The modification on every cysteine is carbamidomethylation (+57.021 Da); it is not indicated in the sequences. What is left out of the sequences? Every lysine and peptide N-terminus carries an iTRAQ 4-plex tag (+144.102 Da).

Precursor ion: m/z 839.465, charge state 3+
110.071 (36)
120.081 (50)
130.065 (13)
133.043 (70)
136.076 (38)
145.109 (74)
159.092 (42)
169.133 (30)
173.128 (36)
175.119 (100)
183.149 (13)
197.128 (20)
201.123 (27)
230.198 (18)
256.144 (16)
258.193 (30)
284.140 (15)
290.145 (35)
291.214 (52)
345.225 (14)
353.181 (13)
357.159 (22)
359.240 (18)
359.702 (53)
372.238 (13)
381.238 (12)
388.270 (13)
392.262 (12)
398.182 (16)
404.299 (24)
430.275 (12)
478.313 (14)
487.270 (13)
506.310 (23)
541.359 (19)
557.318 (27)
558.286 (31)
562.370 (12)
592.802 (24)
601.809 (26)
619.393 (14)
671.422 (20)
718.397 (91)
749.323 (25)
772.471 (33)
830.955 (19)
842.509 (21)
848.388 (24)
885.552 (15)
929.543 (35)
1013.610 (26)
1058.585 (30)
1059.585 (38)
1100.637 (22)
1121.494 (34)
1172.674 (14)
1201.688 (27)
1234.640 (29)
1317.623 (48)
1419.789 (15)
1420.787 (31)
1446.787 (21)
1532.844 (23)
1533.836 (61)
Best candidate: GKEDPWNSITSGALTGAILAAR - 99%
Modifications: only the fixed ones | Elemental formula: C105[13C]6H182N30[15N]2O34 | Theoretical neutral mass: 2515.3638 Da | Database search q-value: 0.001 | Taxon: Mus musculus | Neutral mass: 2515.373 Da | Order not fixed by the main ion series: G1-D4, P5-N7, G12-A13, G16-I18, L19-A21
Assignments: {"y1": 175.119, "b4": 718.397, "whole tag": 145.109, "b4^2+": 359.702, "W immonium": 159.092, "y8": 772.471, "b7^2+": 558.286, "y13": 1201.688, "b8^2+": 601.809, "y11": 1013.610, "b8-H2O^2+": 592.802, "y12": 1100.637, "y7": 671.422, "internal PWN": 398.182, "y9": 885.552, "y4": 430.275}

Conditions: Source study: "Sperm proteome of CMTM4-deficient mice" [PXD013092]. The sample is from Mus musculus. Conditions of this sample: material: sperm; itraq mix: Cmtm4 knockout and wild type. The digestion used trypsin. Acquisition instrument: Q Exactive.